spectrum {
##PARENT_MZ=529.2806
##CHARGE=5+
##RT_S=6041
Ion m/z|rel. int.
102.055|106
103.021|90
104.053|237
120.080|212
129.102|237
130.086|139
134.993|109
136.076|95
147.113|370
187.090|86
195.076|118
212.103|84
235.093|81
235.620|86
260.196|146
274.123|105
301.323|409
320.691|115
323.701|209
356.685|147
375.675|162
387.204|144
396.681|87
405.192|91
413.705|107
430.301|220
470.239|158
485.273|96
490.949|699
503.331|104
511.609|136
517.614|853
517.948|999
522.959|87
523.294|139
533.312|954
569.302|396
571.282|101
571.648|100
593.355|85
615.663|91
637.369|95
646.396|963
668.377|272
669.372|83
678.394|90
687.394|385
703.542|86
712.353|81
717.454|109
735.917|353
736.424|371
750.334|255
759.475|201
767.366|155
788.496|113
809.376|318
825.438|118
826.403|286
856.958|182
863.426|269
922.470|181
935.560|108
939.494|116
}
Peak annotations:
| m/z | ion |
|---|---|
| 147.11 | y1 |
| 260.20 | y2 |
| 503.33 | y4 |
| 717.45 | y6 |
| 788.50 | y7 |
| 935.56 | y8 |
| 593.36 | y10++ |
| 856.96 | y14++ |
| 571.65 | y14+++ |
| 922.47 | y15++ |
| 470.24 | b4 |
| 235.62 | b4++ |
| 569.30 | b5 |
| 668.38 | b6 |
| 129.10 | y1-H2O |
| 130.09 | y1-NH3 |
| 102.06 | immonium E |
| 104.05 | immonium M |
| 120.08 | immonium F |
Putative peptide: TPRDVVMMENFHHIFATLSRLK
P(correct): 99%
Chemical formula: C118H188N34O31S2; Calculated monoisotopic mass: 2641.3621 Da; Precursor mass error: +1.7 ppm; Share of listed intensity explained: 24%; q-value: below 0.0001; Protein: Exocyst complex component 1 (Exoc1, Q8R3S6); Protein positions: 723-744; Order not shown by the fragments: T1-D4, E9-H12, H13-I14, T17-L18, S19-R20
Further peaks fit a co-eluting peptide: NPTRVEEIICGLIK (3+), giving b2 212.10, y4 430.30, y5 533.31, y6 646.40, y7 759.48, b7 826.40

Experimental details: Derived from Mus musculus. Experimental condition: strain: C57BL/10J; extract: SDS lysate, MED FASP LysC and trypsin digest. Proteolysis was carried out with trypsin. The fragmentation method was HCD, and the measurements were made on Q Exactive HF.